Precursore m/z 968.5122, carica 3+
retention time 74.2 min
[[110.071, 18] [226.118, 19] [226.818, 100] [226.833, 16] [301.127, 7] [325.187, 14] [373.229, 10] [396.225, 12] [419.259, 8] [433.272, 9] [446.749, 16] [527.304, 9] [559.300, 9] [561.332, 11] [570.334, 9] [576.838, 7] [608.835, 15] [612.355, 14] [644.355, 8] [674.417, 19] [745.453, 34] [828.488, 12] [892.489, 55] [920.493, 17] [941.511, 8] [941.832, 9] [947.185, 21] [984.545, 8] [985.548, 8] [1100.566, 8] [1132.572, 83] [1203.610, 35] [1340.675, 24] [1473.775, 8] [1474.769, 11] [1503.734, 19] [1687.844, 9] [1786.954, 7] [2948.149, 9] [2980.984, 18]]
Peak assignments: 920.493 [y(9)], 1132.572 [y(11) +PD], 1203.610 [y(12) +A], 1340.675 [y(13) +H], 1503.734 [y(14) +Y], 1687.844 [y(16) +AI], 433.272 [b(1) +[+304.2071]-Q], 561.332 [b(3) +AG], 674.417 [b(4) +I], 745.453 [b(5) +A], 892.489 [b(6) +M[+15.9949]], 828.488 [b(6)-CH4SO], 1100.566 [b(8)-NH3], 226.118 [internal PQ], 301.127 [internal YH], 325.187 [internal PQV], 396.225 [internal PQVA], 110.071 [immonium H]
First choice: [+304.2071]-QAGIAM[+15.9949]PQVAIYHAPDINAFATGAR 0.99
Modifications: a TMTpro tag on the N-terminus and oxidation on M6
Formula: C123[13C]7H204N34[15N]2O37S
Calculated mass: 2902.5084 Da
Matched intensity: 55%
Bonds covered: 11 of 24
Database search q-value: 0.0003
Precursor neutral mass: 2902.515 Da

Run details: Enzymatic digestion was performed using trypsin. Measurements were performed with Orbitrap Fusion Lumos as the instrument.